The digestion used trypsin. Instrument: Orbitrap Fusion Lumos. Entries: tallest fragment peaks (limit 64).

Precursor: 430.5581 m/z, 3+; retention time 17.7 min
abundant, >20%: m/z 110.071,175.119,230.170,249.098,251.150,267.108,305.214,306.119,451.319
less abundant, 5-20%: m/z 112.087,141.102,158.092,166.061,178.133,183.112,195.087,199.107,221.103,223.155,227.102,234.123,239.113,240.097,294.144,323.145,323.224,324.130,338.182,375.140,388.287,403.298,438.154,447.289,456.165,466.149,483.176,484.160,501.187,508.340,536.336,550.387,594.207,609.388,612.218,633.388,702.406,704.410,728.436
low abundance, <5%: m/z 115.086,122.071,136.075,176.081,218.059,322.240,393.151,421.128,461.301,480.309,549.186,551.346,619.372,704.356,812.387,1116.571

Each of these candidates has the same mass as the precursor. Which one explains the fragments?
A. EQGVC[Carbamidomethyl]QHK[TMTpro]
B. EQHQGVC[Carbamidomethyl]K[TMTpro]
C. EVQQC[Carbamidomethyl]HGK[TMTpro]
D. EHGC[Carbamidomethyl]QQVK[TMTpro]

EHGC[Carbamidomethyl]QQVK[TMTpro], option D. Looking at matched b and y ions, we get 1 for A, 1 for B, 2 for C and 6 for D.

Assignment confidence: 0.99
Explained peaks:
* 451.319 = y1
* 110.071 = immonium H
* 267.108 = b2
* 249.098 = b2-H2O
* 305.214 = cleaved tag
* 306.119 = b3-H2O
* 466.149 = b4-H2O
* 324.130 = b3
* 550.387 = y2
* 484.160 = b4
* 239.113 = a2
* 483.176 = internal-HGC[Carbamidomethyl]Q
* 612.218 = b5
* 456.165 = a4
* 594.207 = b5-H2O
* 195.087 = internal-HG
* 218.059 = internal-GC[Carbamidomethyl]